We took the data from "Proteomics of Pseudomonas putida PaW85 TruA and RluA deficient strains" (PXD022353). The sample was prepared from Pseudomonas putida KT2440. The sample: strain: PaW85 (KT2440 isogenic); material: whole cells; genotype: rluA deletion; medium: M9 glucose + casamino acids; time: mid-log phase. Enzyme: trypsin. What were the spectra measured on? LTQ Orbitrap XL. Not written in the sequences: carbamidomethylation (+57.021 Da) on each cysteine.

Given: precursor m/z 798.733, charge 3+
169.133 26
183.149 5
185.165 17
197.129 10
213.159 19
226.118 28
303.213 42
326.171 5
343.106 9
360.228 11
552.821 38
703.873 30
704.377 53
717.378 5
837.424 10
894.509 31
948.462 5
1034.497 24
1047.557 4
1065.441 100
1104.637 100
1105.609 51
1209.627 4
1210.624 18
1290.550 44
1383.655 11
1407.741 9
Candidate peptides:
#1 CAQ(-nh3)PARPEGDPQPLSYLLDKR (prob. 0.40)
Precursor neutral mass: 2393.177 Da
Ions assigned: [(226.118, "internal PQ"), (303.213, "y2"), (343.106, "b3"), (552.821, "y9 2+"), (894.509, "y7"), (1065.441, "b10"), (1104.637, "y9"), (1290.550, "b12")]